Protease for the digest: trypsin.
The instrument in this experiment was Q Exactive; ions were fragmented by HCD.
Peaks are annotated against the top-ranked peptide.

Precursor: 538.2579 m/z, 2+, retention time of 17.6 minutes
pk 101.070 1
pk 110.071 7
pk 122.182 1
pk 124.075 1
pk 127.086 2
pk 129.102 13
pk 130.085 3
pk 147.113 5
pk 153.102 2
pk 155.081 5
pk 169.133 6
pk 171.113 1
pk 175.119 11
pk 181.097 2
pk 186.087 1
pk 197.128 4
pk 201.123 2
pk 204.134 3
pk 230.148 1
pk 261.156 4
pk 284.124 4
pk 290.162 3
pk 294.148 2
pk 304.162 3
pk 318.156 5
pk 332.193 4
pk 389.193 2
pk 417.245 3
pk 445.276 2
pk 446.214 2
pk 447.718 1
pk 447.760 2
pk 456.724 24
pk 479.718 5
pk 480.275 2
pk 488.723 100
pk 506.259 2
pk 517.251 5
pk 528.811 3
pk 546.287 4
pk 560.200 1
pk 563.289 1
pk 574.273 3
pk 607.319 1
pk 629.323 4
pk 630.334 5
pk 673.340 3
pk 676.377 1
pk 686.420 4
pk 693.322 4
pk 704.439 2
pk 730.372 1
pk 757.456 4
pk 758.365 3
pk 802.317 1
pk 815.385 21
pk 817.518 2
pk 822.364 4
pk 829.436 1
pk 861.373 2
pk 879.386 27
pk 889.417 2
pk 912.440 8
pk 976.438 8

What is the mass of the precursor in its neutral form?
It comes to 1074.501 Da, via (m/z − 1.00728) × 2.

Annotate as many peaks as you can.
y1 +R 175.119; y2 +E 304.162; y3 +I 417.245; y4 +E 546.287; y5 +M[Oxidation] 693.322; y6 +E 822.364; y7 +G 879.386; y8 +P 976.438; y8²⁺ 488.723; b2 +VP 197.128; y5-CH4SO 629.323; y6-CH4SO 758.365; y7-CH4SO 815.385; y7-H2O 861.373; y8-CH4SO 912.440; y8-CH4SO²⁺ 456.724; y8-H2O²⁺ 479.718; a2 169.133; parent-CH4SO²⁺ 506.259; int. PG-CO 127.086; int. PG 155.081; int. PGE 284.124; int. PGEM[Oxidation]E 560.200

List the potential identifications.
{"VPGEM[Oxidation]EIER": "firm, 99%"}